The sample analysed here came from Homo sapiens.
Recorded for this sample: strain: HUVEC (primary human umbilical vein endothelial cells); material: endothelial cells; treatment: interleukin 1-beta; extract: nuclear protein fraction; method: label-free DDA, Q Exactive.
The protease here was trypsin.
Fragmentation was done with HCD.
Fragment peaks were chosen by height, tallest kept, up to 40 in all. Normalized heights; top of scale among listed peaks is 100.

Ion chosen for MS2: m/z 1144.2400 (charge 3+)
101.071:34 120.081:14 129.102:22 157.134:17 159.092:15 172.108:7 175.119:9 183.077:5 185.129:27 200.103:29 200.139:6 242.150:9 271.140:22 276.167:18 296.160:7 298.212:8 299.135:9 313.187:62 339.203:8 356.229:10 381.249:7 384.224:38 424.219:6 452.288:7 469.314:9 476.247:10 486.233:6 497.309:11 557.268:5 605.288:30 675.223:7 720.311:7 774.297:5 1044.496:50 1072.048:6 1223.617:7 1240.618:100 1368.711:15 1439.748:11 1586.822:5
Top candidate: LAQALQEDDFGVAWVEAFAKPVPQVDEAETR with an M+1 precursor - fairly confident
Modifications: none
Monoisotopic mass: 3428.6888 Da
Species: Homo sapiens
Order taken from the database: L1-A2, Q6-D9, F10-V12, A13-A17, P21-V22, P23-V25, A28-E29
Interpreted peaks: 175.119 y1+, 276.167 y2+, 476.247 y4+, 605.288 y5+, 720.311 y6+, 1044.496 y9+, 1240.618 y11+, 1368.711 y12+, 1439.748 y13+, 1586.822 y14+, 1072.048 y19++, 1223.617 y22++, 185.129 b2+, 313.187 b3+, 384.224 b4+, 497.309 b5+, 296.160 b3-NH3+, 157.134 a2+, 356.229 a4+, 469.314 a5+, 172.108 int(AQ-CO), 200.103 int(AQ), 200.139 int(AK), 242.150 int(LQ), 271.140 int(AQA), 486.233 int(AWVE), 101.071 imm Q, 120.081 imm F, 159.092 imm W